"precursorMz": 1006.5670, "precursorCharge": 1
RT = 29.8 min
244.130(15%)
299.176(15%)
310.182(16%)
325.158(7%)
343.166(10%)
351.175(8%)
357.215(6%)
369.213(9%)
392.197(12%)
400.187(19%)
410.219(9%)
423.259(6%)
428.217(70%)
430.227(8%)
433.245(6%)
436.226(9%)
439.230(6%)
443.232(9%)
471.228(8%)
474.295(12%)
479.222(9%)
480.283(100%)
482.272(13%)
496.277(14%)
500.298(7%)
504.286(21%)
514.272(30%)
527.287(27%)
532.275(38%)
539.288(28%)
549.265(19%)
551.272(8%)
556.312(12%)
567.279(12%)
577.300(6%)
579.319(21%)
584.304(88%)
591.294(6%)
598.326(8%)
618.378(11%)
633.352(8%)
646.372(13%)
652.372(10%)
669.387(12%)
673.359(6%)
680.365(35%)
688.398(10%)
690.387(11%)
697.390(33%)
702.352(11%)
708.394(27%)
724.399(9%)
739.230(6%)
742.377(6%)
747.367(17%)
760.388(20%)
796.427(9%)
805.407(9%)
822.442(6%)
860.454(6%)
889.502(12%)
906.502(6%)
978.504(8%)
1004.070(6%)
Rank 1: ALNEVGIYK
Estimated probability: 0.99
Modified residues: none
Monoisotopic mass: 1005.5495 Da
Intensity explained: 50%
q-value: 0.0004
Protein: RAD50-interacting protein 1 (RINT1, Q6NUQ1)
Protein's organism: Homo sapiens
Precursor neutral mass: 1005.560 Da
Peak assignments: 299.176 is b3, 310.182 is y2, 343.166 is internal NEV, 400.187 is internal NEVG, 423.259 is y3, 428.217 is b4, 433.245 is internal VGIY, 480.283 is y4, 527.287 is b5, 556.312 is a6, 567.279 is b6-NH3, 584.304 is b6, 669.387 is a7, 680.365 is b7-NH3, 690.387 is y6-H2O, 697.390 is b7, 708.394 is y6, 805.407 is y7-NH3, 822.442 is y7, 860.454 is b8

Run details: The sample was taken from Homo sapiens. Conditions of this sample: material: pancreatic islets; clinical group: non-diabetic donor; treatment: none (untreated); extract: HLA class I-bound peptides (W6/32 immunoprecipitation). Prep note: protease digestion skipped. Analysis was carried out on timsTOF SCP.